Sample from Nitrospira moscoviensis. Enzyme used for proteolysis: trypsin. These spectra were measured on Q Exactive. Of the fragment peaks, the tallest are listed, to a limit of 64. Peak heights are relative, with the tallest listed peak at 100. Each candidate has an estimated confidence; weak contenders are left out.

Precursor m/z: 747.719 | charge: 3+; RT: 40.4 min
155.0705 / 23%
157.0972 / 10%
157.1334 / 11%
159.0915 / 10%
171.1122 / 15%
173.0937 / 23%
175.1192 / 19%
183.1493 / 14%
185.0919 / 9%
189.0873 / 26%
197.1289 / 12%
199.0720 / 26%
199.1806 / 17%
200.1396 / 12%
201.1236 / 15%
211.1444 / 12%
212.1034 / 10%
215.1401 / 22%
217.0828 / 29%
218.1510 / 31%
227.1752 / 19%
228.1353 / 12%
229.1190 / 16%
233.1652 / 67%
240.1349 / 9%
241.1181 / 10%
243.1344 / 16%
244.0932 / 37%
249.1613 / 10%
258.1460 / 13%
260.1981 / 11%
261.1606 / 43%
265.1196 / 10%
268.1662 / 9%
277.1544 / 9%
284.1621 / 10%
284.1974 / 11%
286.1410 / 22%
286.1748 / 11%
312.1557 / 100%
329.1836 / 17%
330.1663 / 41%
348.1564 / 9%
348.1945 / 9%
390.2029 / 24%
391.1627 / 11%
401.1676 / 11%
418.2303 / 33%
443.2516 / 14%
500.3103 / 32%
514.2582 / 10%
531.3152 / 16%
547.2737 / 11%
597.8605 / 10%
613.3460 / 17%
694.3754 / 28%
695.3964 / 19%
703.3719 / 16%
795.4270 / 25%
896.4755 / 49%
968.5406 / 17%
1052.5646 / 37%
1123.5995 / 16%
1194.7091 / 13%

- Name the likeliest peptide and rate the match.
  DTLIDGIDQFAGVTTYLAEAK (prob. 99%)

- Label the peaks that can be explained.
  189.09 a2
199.07 b2-H2O
200.14 y2-H2O
201.12 y2-NH3
217.08 b2
218.15 y2
228.14 int AGV
240.13 int GVT-H2O
258.15 int GVT
286.14 int IDG
312.16 b3-H2O
329.18 y3-H2O
330.17 b3
348.19 int YLA
391.16 int DQF
401.17 int DGID
418.23 y4
443.25 b4
531.32 y5
694.38 y6
795.43 y7
896.48 y8
1052.56 y10
1123.60 y11

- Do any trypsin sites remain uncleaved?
  No missed sites.